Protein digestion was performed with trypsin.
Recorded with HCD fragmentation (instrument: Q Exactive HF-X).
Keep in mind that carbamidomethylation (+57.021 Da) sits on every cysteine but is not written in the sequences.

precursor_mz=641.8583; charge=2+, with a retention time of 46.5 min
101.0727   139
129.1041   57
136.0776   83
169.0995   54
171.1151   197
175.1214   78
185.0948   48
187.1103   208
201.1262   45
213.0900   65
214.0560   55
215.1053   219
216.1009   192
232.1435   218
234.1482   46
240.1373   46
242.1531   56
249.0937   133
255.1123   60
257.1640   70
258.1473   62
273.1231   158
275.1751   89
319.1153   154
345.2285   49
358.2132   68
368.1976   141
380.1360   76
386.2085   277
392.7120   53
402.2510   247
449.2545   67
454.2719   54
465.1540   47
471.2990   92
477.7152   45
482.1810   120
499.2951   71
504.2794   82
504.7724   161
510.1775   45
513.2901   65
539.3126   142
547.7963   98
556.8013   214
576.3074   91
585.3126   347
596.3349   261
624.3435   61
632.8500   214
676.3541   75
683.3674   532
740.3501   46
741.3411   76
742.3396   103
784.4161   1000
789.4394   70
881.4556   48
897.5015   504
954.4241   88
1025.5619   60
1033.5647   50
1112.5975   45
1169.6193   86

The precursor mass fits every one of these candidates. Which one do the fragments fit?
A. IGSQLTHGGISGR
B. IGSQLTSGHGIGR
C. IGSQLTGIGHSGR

Answer: B
b and y ions matched in the spectrum: 16 for A, 21 for B and 16 for C.

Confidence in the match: confident
Peaks accounted for: [(101.0727, "Imm-Q"), (171.1151, "b2"), (175.1214, "y1"), (216.1009, "int(SQ)"), (232.1435, "y2"), (240.1373, "b3-H2O"), (242.1531, "int(QL)"), (255.1123, "int(GSQ-H2O)"), (258.1473, "b3"), (273.1231, "int(GSQ)"), (345.2285, "y3"), (358.2132, "a4"), (368.1976, "b4-H2O"), (386.2085, "b4"), (392.7120, "y8++"), (402.2510, "y4"), (449.2545, "y9++"), (471.2990, "a5"), (499.2951, "b5"), (504.2794, "y10-H2O++"), (504.7724, "y10-NH3++"), (513.2901, "y10++"), (539.3126, "y5"), (547.7963, "y11-H2O++"), (556.8013, "y11++"), (576.3074, "y12-H2O++"), (585.3126, "y12++"), (596.3349, "y6"), (632.8500, "prec-H2O++"), (683.3674, "y7"), (784.4161, "y8"), (881.4556, "b9"), (897.5015, "y9"), (1025.5619, "y10"), (1033.5647, "b11-H2O"), (1112.5975, "y11"), (1169.6193, "y12")]